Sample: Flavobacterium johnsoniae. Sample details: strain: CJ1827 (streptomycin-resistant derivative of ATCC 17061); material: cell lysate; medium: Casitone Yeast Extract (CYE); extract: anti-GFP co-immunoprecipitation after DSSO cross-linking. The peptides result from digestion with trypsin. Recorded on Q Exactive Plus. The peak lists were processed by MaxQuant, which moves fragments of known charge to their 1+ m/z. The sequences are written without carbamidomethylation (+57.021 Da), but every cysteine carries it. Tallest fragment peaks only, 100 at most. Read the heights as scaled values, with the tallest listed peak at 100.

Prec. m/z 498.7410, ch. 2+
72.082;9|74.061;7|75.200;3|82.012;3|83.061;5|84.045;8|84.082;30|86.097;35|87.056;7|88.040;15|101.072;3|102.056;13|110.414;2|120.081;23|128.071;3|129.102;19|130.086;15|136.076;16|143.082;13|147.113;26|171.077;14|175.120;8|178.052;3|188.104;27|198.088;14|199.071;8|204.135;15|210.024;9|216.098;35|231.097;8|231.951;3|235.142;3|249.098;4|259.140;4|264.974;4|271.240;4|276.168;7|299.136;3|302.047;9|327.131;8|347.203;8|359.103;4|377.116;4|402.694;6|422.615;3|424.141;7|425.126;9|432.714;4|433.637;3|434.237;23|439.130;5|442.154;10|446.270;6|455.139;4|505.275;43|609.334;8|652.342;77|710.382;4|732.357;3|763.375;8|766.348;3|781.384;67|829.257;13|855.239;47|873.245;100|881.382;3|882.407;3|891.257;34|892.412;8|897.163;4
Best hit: NTEFASATR
Assignment confidence: firm
Molecular formula: C41H65N13O16 | Share of listed intensity explained: 41% | Bonds covered: 7 of 8 | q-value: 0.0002 | Observed mass: 995.467 Da
Peak labels:
74.061: immonium T
84.045: immonium E-H2O
87.056: a1
102.056: immonium E
120.081: immonium F
175.120: y1
188.104: a2
198.088: b2-H2O
199.071: b2-NH3
216.098: b2
259.140: y2-NH3
276.168: y2
327.131: b3-H2O
347.203: y3
432.714: y8-H2O++
434.237: y4
505.275: y5
652.342: y6
763.375: y7-H2O
781.384: y7